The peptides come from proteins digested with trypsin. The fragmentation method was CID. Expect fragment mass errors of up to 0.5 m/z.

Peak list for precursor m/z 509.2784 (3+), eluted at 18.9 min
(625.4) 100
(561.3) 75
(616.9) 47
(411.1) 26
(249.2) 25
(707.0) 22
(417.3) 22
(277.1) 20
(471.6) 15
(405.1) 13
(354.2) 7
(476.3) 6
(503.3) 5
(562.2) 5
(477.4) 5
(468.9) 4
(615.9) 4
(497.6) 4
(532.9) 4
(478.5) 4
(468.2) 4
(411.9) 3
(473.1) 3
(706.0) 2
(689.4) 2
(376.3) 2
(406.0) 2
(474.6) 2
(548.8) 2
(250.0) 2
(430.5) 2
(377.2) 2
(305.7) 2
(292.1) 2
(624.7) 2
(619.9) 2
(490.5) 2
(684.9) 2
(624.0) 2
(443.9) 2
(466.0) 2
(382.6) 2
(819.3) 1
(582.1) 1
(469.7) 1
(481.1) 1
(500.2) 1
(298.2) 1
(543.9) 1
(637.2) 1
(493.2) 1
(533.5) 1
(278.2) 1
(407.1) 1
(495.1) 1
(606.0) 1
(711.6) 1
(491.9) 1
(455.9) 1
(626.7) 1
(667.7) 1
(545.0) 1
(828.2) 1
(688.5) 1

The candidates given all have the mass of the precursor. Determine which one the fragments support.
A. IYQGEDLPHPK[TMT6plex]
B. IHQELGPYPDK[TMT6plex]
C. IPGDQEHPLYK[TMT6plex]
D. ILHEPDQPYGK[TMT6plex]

A

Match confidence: near certain, 99%
Fragment assignments: 376.3 [y(1)] | 473.1 [y(2)] | 468.2 [y(6)^2] | 532.9 [y(7)^2] | 561.3 [y(8)^2] | 625.4 [y(9)^2] | 417.3 [y(9)^3] | 707.0 [y(10)^2] | 471.6 [y(10)^3] | 277.1 [b(2)] | 405.1 [b(3)] | 706.0 [b(6)] | 411.1 [y(5)^2 or y(9)-18^3] | 503.3 [precursor-18^3] | 406.0 [b(3) M+1]